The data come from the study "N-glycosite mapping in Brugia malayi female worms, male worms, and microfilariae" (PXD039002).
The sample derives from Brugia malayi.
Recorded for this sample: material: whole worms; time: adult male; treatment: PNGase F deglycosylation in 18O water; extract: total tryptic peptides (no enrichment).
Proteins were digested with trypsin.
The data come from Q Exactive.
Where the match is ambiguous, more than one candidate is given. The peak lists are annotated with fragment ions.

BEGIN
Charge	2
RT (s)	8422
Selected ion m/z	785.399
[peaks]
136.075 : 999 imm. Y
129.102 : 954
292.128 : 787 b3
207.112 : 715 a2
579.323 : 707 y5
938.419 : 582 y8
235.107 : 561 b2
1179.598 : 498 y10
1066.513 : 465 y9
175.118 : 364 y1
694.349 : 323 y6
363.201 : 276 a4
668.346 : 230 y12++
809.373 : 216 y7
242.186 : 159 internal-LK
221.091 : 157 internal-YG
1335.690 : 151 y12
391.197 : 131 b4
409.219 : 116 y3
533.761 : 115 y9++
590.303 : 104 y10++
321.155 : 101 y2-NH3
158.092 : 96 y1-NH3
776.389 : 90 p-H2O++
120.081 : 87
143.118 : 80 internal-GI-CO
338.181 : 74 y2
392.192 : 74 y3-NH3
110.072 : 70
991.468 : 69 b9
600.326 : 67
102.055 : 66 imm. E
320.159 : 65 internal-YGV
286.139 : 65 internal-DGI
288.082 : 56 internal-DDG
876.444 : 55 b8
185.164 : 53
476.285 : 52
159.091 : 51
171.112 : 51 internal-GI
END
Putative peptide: AYGVLKEDDGIAYR, 99%
PTMs: none
Monoisotopic mass: 1568.7835 Da
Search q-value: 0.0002
Precursor neutral mass: 1568.783 Da
Residues whose order the peaks leave open: A1-Y2, G10-I11